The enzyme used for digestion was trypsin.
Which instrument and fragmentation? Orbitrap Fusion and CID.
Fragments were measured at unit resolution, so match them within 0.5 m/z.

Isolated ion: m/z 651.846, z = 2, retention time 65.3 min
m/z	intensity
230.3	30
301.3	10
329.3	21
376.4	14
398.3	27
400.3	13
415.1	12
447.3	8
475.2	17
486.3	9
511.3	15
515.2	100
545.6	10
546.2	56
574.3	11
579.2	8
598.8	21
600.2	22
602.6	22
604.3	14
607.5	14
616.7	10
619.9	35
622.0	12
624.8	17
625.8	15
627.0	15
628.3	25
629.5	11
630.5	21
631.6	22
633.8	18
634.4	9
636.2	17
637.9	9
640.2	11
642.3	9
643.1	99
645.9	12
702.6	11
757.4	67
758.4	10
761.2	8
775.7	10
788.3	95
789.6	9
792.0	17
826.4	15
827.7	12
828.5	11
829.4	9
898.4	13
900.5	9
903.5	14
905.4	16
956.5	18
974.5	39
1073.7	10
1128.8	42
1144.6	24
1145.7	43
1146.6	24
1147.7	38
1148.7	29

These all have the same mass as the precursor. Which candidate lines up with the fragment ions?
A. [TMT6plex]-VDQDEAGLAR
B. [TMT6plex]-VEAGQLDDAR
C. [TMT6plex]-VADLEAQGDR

C

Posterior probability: 99%
Interpreted peaks: y4 at 475.2, y5 +A at 546.2, y7 +LE at 788.3, y8 +D at 903.5, y9 +A at 974.5, b2 +[TMT6plex]-VA at 400.3, b3 +D at 515.2, b4 +L at 628.3, b5 +E at 757.4, b7 +AQ at 956.5, a1 at 301.3, b1 or y6-H2O++ at 329.3, prec-H2O++ at 643.1, b5 M+1 at 758.4